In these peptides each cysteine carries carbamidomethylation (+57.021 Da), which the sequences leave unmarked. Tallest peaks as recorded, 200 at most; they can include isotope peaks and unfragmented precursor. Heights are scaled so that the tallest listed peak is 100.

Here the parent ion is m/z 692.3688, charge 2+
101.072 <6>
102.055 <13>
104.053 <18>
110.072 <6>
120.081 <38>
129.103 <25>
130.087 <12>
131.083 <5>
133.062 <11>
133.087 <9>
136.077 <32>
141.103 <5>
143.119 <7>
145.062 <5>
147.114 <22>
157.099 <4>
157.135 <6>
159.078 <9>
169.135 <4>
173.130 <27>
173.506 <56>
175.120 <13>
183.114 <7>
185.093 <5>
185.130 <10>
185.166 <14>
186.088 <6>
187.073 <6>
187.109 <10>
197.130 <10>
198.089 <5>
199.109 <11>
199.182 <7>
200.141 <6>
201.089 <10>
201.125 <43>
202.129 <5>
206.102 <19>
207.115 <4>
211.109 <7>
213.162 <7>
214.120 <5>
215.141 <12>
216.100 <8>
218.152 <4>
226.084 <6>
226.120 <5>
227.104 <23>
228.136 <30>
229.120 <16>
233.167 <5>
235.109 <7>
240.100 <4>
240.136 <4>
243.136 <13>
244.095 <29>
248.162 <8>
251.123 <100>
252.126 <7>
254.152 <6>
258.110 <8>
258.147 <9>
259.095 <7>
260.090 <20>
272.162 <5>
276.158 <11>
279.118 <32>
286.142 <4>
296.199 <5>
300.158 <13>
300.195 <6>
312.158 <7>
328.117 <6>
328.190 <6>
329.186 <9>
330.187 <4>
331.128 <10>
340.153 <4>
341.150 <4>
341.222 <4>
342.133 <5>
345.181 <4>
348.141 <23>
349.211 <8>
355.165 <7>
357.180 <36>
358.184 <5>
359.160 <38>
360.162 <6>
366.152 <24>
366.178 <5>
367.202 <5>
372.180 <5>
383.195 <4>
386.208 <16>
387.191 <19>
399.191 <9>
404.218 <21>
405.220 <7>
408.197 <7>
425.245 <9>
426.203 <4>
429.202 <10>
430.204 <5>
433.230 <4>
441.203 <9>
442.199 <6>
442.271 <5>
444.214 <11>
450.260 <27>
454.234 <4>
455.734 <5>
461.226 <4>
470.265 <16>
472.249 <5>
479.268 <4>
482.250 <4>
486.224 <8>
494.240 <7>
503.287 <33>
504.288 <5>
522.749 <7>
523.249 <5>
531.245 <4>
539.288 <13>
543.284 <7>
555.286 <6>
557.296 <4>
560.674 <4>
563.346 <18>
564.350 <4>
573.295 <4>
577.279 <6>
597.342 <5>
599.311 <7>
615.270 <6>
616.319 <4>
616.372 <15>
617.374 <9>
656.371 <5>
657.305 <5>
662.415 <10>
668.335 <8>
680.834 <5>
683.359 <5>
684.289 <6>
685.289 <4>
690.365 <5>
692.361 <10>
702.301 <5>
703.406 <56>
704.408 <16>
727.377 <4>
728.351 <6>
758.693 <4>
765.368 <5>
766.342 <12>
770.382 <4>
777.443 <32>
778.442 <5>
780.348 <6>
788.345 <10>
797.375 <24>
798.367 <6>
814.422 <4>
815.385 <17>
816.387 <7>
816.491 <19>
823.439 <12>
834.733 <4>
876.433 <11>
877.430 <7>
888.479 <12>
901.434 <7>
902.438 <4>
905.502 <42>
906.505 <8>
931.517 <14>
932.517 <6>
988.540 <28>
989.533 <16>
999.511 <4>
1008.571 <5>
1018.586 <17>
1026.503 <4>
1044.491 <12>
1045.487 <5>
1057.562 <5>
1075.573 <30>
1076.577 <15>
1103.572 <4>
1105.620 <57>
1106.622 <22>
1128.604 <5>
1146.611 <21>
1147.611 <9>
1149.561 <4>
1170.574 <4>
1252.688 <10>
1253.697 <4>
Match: MFSLQDVITTTK
Match probability: 99%
Modified residues: none | Formula: C61H102N14O20S | Precursor mass error: +8.3 ppm | Bonds covered: 11 of 11 | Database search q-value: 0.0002 | Source protein: Ergosterol biosynthetic protein 28 (ERG28, P40030) | Neutral mass: 1382.723 Da | Residues the ladder does not order: none
Fragment ions: 147.11 -> y1, 248.16 -> y2, 349.21 -> y3, 450.26 -> y4, 563.35 -> y5, 662.42 -> y6, 777.44 -> y7, 905.50 -> y8, 1018.59 -> y9, 1105.62 -> y10, 1252.69 -> y11, 279.12 -> b2, 366.15 -> b3, 129.10 -> y1-18, 130.09 -> y1-17, 433.23 -> y4-17, 888.48 -> y8-17, 348.14 -> b3-18, 461.23 -> b4-18, 251.12 -> a2, 683.36 -> p-18^2, 328.19 -> int. DVI, 329.19 -> int. SLQ, 357.18 -> int. LQD, 444.21 -> int. SLQD, 101.07 -> immonium Q, 104.05 -> immonium M, 120.08 -> immonium F, 252.13 -> a2 iso1, 330.19 -> int. SLQ iso1, 358.18 -> int. LQD iso1, 564.35 -> y5 iso1, 778.44 -> y7 iso1, 906.51 -> y8 iso1, 1106.62 -> y10 iso1, 1253.70 -> y11 iso1

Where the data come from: The sample originates from Saccharomyces cerevisiae. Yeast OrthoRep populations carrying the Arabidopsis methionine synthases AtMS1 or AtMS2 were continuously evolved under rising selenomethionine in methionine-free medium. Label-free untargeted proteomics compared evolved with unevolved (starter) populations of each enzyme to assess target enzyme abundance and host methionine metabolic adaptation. Sample conditions: method: nano C18 LC, Orbitrap Fusion DDA, label-free. Peptides were produced with trypsin as the protease. Fragment ions were generated by HCD.